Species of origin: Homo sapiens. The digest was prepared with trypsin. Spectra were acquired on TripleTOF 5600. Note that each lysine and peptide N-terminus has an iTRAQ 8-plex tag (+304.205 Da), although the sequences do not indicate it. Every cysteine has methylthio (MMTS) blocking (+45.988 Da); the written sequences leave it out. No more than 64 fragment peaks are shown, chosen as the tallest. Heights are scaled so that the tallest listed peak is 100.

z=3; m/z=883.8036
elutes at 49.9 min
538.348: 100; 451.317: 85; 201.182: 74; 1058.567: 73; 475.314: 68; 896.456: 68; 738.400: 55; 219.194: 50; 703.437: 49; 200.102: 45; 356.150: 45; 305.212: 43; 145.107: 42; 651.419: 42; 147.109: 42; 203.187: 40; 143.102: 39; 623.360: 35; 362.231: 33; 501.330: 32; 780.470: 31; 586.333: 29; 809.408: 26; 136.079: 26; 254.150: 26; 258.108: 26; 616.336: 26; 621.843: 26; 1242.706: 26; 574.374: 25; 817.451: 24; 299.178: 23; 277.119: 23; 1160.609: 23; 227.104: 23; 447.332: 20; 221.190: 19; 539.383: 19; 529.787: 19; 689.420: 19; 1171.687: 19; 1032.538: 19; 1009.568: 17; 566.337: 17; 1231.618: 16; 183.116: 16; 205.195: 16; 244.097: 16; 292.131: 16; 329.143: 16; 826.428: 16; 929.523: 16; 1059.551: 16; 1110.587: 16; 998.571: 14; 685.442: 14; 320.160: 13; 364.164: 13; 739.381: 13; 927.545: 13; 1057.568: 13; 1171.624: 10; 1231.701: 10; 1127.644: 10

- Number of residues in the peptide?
  18 residues.

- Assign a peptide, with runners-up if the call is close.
    GIVDQSQQAYQEAFEISK (confidence 0.99)

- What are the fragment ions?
  y1 at 451.317, y2 at 538.348, y3 at 651.419, y4 at 780.470, y5 at 927.545, y6 at 998.571, y7 at 1127.644, y11++ at 809.408, b1 at 362.231, b2 at 475.314, b3 at 574.374, b4 at 689.420, b7 at 1032.538, b8 at 1160.609, y7-NH3 at 1110.587, internal QEA at 329.143, imm(Y) at 136.079, cleaved tag at 305.212

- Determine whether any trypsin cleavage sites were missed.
  No missed cleavages.